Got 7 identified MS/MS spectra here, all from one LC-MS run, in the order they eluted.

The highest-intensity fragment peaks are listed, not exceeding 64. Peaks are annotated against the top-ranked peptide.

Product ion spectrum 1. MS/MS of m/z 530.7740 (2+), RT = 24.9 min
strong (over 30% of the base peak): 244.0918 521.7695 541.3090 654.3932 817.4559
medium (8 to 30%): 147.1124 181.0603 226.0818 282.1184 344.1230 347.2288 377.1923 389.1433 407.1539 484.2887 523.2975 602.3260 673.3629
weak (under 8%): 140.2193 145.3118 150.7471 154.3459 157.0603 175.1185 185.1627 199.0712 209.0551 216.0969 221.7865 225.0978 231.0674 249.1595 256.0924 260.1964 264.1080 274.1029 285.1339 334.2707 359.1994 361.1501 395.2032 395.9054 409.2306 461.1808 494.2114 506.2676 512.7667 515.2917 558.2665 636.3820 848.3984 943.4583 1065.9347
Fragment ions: 147.1124: y1, 260.1964: y2, 347.2288: y3, 484.2887: y4, 541.3090: y5, 654.3932: y6, 817.4559: y7, 409.2306: y7^2+, 244.0918: b2, 407.1539: b3, 523.2975: y5-H2O, 636.3820: y6-H2O, 226.0818: b2-H2O, 389.1433: b3-H2O, 216.0969: a2, 521.7695: prec-H2O^2+, 225.0978: int. HS, 264.1080: int. GHS-H2O, 282.1184: int. GHS, 395.2032: int. LGHS
Possible sequences:
1. ENYLGHSIK [almost certain, 99%]
Calculated mass: 1059.5349 Da | Mass error: -1.4 ppm | Intensity explained: 68% | Protein match: (thale cress) hypothetical protein (At3g52220, A0A384L4L6) | Position in protein: 28-36

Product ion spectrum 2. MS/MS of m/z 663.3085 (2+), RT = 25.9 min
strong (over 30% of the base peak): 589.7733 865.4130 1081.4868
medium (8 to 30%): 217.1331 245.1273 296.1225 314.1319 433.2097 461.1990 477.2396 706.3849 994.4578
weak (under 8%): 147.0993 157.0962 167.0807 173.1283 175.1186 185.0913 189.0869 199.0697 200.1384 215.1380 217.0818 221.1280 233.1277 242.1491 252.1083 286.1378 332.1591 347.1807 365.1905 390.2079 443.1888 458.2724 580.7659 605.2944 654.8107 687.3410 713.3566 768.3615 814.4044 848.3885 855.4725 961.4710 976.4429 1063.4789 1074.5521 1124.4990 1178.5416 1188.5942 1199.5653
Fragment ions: 175.1186: y1, 390.2079: y3, 477.2396: y4, 605.2944: y5, 768.3615: y6, 865.4130: y7, 433.2097: y7^2+, 994.4578: y8, 1081.4868: y9, 1178.5416: y10, 589.7733: y10^2+, 245.1273: b2, 332.1591: b3, 461.1990: b4, 848.3885: y7-NH3, 976.4429: y8-H2O, 1063.4789: y9-H2O, 580.7659: y10-H2O^2+, 443.1888: b4-H2O, 217.1331: a2, 157.0962: int. PS-CO, 167.0807: int. PS-H2O, 185.0913: int. PS, 189.0869: int. SE-CO, 199.0697: int. SE-H2O, 217.0818: int. SE, 296.1225: int. PSE-H2O, 314.1319: int. PSE
Possible sequences:
1. FPSEPYQSQSR [almost certain, 99%]
Calculated mass: 1324.6048 Da | Mass error: -1.8 ppm | Intensity explained: 81%

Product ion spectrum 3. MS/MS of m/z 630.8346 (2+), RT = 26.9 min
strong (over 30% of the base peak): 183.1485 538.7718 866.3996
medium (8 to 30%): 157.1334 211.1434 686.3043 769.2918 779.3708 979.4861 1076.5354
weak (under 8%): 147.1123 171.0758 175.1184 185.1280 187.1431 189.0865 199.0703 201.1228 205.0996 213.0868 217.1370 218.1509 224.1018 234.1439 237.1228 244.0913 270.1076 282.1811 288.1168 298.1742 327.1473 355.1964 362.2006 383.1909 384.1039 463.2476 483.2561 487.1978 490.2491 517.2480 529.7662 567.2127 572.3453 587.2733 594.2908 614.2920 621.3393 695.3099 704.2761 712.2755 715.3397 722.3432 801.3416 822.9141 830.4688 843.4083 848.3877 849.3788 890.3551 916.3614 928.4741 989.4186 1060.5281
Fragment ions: 147.1123: y1, 234.1439: y2, 362.2006: y3, 463.2476: y4, 594.2908: y5, 722.3432: y6, 779.3708: y7, 866.3996: y8, 979.4861: y9, 490.2491: y9^2+, 1076.5354: y10, 538.7718: y10^2+, 185.1280: b2, 282.1811: b3, 848.3877: y8-H2O, 849.3788: y8-NH3, 529.7662: y10-H2O^2+, 157.1334: a2, 183.1485: int. IP-CO, 201.1228: int. IS, 211.1434: int. IP, 298.1742: int. PIS, 355.1964: int. PISG, 483.2561: int. PISGQ, 614.2920: int. PISGQM
Possible sequences:
1. AIPISGQMTQSK [almost certain, 99%]
Calculated mass: 1259.6544 Da | Mass error: +0.2 ppm | Intensity explained: 78%

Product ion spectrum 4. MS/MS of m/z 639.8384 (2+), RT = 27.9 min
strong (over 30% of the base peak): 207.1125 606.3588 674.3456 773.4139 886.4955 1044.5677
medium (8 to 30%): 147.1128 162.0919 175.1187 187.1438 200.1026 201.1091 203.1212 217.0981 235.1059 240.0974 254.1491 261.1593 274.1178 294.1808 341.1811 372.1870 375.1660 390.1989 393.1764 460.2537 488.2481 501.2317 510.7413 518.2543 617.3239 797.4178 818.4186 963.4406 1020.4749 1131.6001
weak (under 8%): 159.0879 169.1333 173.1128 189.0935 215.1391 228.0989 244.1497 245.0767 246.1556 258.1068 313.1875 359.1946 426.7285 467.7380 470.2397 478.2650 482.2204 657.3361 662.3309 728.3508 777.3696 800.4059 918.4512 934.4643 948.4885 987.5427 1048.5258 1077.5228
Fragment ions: 147.1128: y1, 261.1593: y2, 390.1989: y3, 518.2543: y4, 617.3239: y5, 674.3456: y6, 773.4139: y7, 886.4955: y8, 987.5427: y9, 1044.5677: y10, 1131.6001: y11, 235.1059: b2, 393.1764: b4, 372.1870: y3-H2O, 501.2317: y4-NH3, 217.0981: b2-H2O, 274.1178: b3-H2O, 375.1660: b4-H2O, 488.2481: b5-H2O, 207.1125: a2, 187.1438: int. TI-CO, 215.1391: int. TI, 240.0974: int. QE-H2O, 258.1068: int. QE, 359.1946: int. SGTI
Possible sequences:
1. FSGTIVGVQENK [almost certain, 99%]
Calculated mass: 1277.6616 Da | Mass error: +0.5 ppm | Intensity explained: 61%

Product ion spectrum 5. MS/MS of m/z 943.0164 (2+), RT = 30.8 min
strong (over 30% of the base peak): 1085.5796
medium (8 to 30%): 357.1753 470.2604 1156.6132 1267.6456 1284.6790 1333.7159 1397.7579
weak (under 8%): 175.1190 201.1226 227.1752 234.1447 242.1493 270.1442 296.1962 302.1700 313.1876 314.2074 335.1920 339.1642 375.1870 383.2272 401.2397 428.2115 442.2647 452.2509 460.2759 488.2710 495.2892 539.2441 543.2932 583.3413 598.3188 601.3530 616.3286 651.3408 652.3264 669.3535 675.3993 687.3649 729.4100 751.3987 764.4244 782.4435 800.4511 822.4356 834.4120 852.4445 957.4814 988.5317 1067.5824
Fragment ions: 234.1447: y2, 335.1920: y3, 675.3993: y6, 988.5317: y9, 1085.5796: y10, 543.2932: y10^2+, 1156.6132: y11, 1284.6790: y12, 1397.7579: y13, 201.1226: b2, 375.1870: b4, 488.2710: b5, 601.3530: b6, 729.4100: b7, 800.4511: b8, 1067.5824: y10-H2O, 1267.6456: y12-NH3, 270.1442: b3-H2O, 357.1753: b4-H2O, 470.2604: b5-H2O, 583.3413: b6-H2O, 782.4435: b8-H2O, 460.2759: a5, 227.1752: int. II, 242.1493: int. IQ, 296.1962: int. SII-H2O, 313.1876: int. IQA, 314.2074: int. SII, 401.2397: int. SSII, 442.2647: int. SIIQ, 539.2441: int. PPSEQ, 652.3264: int. PPSEQL
Possible sequences:
1. LSSSIIQAPPSEQLVTSK [almost certain, 99%]
Calculated mass: 1884.0204 Da | Mass error: -1.1 ppm | Intensity explained: 82%

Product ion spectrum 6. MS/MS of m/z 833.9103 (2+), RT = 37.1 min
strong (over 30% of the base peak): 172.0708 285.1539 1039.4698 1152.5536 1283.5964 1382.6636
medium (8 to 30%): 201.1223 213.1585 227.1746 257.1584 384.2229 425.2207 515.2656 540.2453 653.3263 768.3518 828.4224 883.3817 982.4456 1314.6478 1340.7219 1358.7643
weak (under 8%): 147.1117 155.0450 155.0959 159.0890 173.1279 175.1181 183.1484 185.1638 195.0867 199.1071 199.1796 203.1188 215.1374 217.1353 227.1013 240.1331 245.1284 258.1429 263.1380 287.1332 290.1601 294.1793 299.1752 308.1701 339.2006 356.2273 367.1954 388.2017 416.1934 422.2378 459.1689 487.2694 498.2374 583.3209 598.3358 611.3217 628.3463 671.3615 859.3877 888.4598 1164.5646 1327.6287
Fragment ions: 147.1117: y1, 294.1793: y2, 425.2207: y3, 540.2453: y4, 653.3263: y5, 768.3518: y6, 883.3817: y7, 982.4456: y8, 1039.4698: y9, 1152.5536: y10, 1283.5964: y11, 1382.6636: y12, 172.0708: b2, 285.1539: b3, 384.2229: b4, 515.2656: b5, 628.3463: b6, 155.0450: b2-NH3, 367.1954: b4-NH3, 498.2374: b5-NH3, 611.3217: b6-NH3, 257.1584: a3, 356.2273: a4, 487.2694: a5, 185.1638: int. IV-CO, 213.1585: int. IV, 217.1353: int. ML-CO, 245.1284: int. ML, 459.1689: int. DDLD
Possible sequences:
1. GNIVMLGVDDLDMFK [almost certain, 99%]
Calculated mass: 1665.8106 Da | Mass error: -2.7 ppm | Intensity explained: 71%

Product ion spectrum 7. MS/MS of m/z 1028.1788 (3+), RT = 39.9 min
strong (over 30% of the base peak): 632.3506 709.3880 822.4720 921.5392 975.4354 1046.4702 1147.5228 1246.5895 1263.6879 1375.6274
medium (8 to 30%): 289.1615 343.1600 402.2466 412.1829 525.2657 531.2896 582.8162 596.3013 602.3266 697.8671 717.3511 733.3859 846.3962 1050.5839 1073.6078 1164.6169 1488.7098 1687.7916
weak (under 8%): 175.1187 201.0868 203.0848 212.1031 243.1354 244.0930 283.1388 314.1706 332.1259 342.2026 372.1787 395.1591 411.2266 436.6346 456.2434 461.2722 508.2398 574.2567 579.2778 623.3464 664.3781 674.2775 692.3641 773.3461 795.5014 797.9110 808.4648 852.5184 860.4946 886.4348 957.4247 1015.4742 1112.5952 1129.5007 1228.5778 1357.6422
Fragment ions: 175.1187: y1, 289.1615: y2, 402.2466: y3, 531.2896: y4, 602.3266: y5, 717.3511: y6, 846.3962: y7, 975.4354: y8, 1046.4702: y9, 1147.5228: y10, 574.2567: y10^2+, 1246.5895: y11, 1375.6274: y12, 1488.7098: y13, 212.1031: b2, 283.1388: b3, 412.1829: b4, 525.2657: b5, 596.3013: b6, 709.3880: b7, 822.4720: b8, 921.5392: b9, 1050.5839: b10, 1164.6169: b11, 1263.6879: b12, 957.4247: y8-H2O, 1129.5007: y10-H2O, 1228.5778: y11-H2O, 395.1591: b4-NH3, 508.2398: b5-NH3, 579.2778: b6-NH3, 692.3641: b7-NH3, 201.0868: int. AE, 203.0848: int. MA, 243.1354: int. EI, 244.0930: int. EN, 314.1706: int. AEI, 332.1259: int. MAE, 342.2026: int. LVE, 343.1600: int. VEN, 372.1787: int. ELE, 411.2266: int. PAEI, 456.2434: int. LVEN
Possible sequences:
1. NPAEIALLVENVMAELEVTAEEDAELNR [almost certain, 99%]
Calculated mass: 3081.5176 Da | Mass error: -1.0 ppm | Intensity explained: 82%

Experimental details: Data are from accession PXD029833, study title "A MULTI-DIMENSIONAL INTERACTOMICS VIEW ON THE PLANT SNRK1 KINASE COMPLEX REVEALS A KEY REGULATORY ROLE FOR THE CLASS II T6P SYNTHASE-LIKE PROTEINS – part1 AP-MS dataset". organism=Arabidopsis thaliana. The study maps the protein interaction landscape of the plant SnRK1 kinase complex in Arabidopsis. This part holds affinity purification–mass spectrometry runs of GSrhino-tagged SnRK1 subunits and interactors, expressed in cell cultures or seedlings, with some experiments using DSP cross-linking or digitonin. Proteins were subjected to digestion with trypsin.